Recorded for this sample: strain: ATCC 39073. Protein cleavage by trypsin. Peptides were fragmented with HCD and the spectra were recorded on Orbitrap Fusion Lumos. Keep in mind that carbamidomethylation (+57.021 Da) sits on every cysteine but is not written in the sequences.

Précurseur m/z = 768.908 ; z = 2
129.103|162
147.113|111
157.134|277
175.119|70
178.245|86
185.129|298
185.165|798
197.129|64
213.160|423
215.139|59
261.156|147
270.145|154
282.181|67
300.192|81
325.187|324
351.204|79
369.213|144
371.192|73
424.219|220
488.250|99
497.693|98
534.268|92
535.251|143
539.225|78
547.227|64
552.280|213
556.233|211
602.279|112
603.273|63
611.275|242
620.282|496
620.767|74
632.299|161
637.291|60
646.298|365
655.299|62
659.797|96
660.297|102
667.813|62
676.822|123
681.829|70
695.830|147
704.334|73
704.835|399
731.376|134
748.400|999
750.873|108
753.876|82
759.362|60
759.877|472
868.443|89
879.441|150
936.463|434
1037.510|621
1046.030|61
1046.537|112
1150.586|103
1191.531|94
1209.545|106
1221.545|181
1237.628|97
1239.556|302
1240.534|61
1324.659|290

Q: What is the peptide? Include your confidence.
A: LVSSLTGMPVQYNK
Assignment confidence: 99%
Other possibilities: nothing close

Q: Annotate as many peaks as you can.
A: y1-H2O 129.103, y1 147.113, a2 185.165, int(PV) 197.129, b2 213.160, int(LT) 215.139, y2 261.156, b3-H2O 282.181, b3 300.192, int(PVQ) 325.187, b4-H2O 369.213, y3 424.219, int(PVQY) 488.250, y4-H2O 534.268, y4-NH3 535.251, y4 552.280, y6-NH3 731.376, y6 748.400, y7 879.441, y8 936.463, y9 1037.510, y10 1150.586, y11 1237.628, y12 1324.659